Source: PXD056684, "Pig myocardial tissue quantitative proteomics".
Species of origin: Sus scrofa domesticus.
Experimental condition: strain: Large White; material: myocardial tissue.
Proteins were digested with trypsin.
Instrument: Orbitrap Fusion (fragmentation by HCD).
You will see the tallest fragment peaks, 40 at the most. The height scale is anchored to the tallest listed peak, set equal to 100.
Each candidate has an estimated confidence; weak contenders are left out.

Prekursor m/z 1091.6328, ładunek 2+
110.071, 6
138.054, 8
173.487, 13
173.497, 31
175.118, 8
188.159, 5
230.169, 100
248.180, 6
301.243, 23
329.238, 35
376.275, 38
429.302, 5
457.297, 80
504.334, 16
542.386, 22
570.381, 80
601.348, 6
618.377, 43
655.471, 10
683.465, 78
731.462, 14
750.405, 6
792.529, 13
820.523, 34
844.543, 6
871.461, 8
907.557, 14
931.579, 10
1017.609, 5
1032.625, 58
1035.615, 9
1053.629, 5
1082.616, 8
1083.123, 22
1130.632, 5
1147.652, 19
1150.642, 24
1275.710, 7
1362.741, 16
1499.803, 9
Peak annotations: 376.275 [y1] | 504.334 [y2] | 618.377 [y3] | 731.462 [y4] | 844.543 [y5] | 931.579 [y6] | 1032.625 [y7] | 1147.652 [y8] | 1275.710 [y9] | 1362.741 [y10] | 1499.803 [y11] | 750.405 [y11^2] | 329.238 [b1] | 457.297 [b2] | 570.381 [b3] | 683.465 [b4] | 820.523 [b5] | 907.557 [b6] | 1035.615 [b7] | 1150.642 [b8] | 601.348 [y3-NH3] | 1130.632 [y8-NH3] | 1017.609 [b7-H2O] | 301.243 [a1] | 429.302 [a2] | 542.386 [a3] | 655.471 [a4] | 792.529 [a5] | 1083.123 [precursor-NH3^2] | 110.071 [H immonium] | 230.169 [cleaved tag]
Rank 1: (+229.16)-VQLLHSQN(+0.98)TSLINQK(+229.16) (0.99)
Mods: a TMT 6/10/11-plex tag on the N-terminus, deamidation on N8 and a TMT 6/10/11-plex tag on K15 | Theoretical neutral mass: 2181.2523 Da | Intensity explained: 90% | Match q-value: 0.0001 | Precursor neutral mass: 2181.251 Da | Residues the ladder does not order: none